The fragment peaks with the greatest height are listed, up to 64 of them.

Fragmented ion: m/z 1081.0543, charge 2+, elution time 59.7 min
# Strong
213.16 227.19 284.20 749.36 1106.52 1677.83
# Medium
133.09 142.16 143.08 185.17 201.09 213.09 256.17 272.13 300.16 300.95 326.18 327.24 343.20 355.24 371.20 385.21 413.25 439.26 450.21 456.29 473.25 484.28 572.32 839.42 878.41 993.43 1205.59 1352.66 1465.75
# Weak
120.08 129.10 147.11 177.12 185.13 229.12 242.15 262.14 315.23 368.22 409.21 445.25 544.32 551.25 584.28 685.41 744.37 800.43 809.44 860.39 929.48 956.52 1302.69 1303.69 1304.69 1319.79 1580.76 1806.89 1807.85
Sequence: VLAAEPDLFVLDEPTTGMDK (prob. 99%)
PTMs: none | Calculated mass: 2160.0660 Da | Precursor error: +13.0 ppm | Neutral mass: 2160.094 Da
Peak labels:
- immonium F, 120.08
- y1-H2O, 129.10
- int AA, 143.08
- y1, 147.11
- int LA, 185.13
- a2, 185.17
- int AE, 201.09
- int PD, 213.09
- b2, 213.16
- int DL, 229.12
- int LAA, 256.17
- y2, 262.14
- int AAE, 272.13
- b3, 284.20
- int PTT, 300.16
- int PDL, 326.18
- a4, 327.24
- b4, 355.24
- int LAAE, 385.21
- y4, 450.21
- a5, 456.29
- int PDLF, 473.25
- b5, 484.28
- y5, 551.25
- int PDLFV, 572.32
- int PDLFVL, 685.41
- y7, 749.36
- y15 2+, 839.42
- y8-H2O, 860.39
- y8, 878.41
- b9, 956.52
- y9, 993.43
- y10, 1106.52
- y11, 1205.59
- y12, 1352.66
- y13, 1465.75
- y14, 1580.76
- y15, 1677.83

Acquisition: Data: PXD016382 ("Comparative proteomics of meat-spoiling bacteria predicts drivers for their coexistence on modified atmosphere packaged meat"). The sample: material: bacterial cells; medium: meat simulation medium; time: exponential growth phase. The digestion used trypsin. Fragmentation: HCD; instrument: Q Exactive HF-X.